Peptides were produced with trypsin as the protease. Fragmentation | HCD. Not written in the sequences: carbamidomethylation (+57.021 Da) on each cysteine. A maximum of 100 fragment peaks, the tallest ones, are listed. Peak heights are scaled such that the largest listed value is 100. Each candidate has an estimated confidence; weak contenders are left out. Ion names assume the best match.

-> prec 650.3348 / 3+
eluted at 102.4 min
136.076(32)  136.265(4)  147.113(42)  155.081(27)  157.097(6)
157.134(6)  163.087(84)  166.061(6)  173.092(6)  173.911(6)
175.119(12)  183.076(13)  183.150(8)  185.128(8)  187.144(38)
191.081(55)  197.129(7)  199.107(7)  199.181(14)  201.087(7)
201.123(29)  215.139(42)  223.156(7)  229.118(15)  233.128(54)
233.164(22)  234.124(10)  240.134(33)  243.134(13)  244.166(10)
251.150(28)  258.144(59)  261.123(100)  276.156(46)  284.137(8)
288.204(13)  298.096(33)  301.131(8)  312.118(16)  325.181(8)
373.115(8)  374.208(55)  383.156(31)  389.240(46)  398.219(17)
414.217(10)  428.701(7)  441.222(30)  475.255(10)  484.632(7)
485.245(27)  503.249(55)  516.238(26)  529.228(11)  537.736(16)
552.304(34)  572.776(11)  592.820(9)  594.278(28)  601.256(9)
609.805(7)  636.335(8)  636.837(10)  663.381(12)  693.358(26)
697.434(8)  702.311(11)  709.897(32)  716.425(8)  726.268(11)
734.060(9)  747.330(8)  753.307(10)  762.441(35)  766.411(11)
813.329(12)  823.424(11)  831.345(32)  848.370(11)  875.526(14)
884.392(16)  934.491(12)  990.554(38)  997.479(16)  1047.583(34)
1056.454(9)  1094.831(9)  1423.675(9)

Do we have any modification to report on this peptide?
Yes, it bears carbamylation on the N-terminus.

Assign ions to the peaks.
147.113 (y1+ +K), 276.156 (y2+ +E), 389.240 (y3+ +L), 552.304 (y4+ +Y), 325.181 (y5++ +P), 762.441 (y6+ +I), 875.526 (y7+ +L), 990.554 (y8+ +D), 823.424 (y13++), 191.081 (b1+ +(+43.01)-F), 441.222 (b3+ +LH), 601.256 (b4+ +C), 301.131 (b4++), 702.311 (b5+ +T), 831.345 (b6+ +E), 537.736 (b8++ +KD), 594.278 (b9++ +L), 258.144 (y2-H2O+), 813.329 (b6-H2O+), 1056.454 (b8-H2O+), 529.228 (b8-NH3++), 163.087 (a1+), 374.208 (internal IPY), 503.249 (internal PYLE), 136.076 (Y immonium)

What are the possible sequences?
(+43.01)-FLHCTEKDLIPYLEK
Certainty: 0.99

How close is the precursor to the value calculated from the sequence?
The m/z calculates to 650.3328, so the error is +3.1 ppm.

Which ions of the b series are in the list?
b1, b3, b4, b5, b6, b8 and b9.

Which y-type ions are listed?
y1, y2, y3, y4, y5, y6, y7, y8 and y13.

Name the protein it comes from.
U5 small nuclear ribonucleoprotein 200 kDa helicase (SNRNP200, O75643), residues 1589 to 1603.